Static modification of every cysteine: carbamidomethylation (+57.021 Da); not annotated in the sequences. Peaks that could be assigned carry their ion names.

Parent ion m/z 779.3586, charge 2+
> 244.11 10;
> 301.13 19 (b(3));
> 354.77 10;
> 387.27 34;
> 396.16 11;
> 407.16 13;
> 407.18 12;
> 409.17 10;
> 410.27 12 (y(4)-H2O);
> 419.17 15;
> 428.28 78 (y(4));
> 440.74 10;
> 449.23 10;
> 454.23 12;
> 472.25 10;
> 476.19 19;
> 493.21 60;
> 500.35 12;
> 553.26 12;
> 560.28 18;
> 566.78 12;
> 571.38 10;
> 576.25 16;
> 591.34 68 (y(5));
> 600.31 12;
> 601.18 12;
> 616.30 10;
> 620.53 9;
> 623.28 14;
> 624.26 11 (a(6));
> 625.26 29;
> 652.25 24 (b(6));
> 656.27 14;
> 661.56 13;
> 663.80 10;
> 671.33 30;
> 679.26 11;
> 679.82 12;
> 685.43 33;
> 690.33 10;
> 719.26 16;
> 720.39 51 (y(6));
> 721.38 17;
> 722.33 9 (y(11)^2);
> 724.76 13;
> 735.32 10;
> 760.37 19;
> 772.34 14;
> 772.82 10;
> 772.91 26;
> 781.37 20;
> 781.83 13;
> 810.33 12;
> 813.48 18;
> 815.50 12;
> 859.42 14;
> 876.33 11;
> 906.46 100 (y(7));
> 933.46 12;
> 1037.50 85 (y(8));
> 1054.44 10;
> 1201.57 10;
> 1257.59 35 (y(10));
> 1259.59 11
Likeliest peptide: GGWGYMWEYPIAK
Chance of being right: 0.99
Alternative assignments: n/a
Calculated mass: 1556.7122 Da; Precursor error: -6.1 ppm; Share of listed intensity explained: 38%; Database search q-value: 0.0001; Neutral mass: 1556.703 Da; Cleavage: one end was not made by the enzyme; Stretches of unproven order: G4-Y5, P10-K13

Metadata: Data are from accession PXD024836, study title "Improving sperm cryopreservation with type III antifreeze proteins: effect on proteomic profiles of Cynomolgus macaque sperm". Conditions of this sample: organism: Macaca fascicularis; material: sperm. Digestion was done with trypsin. The instrument in this experiment was timsTOF Pro.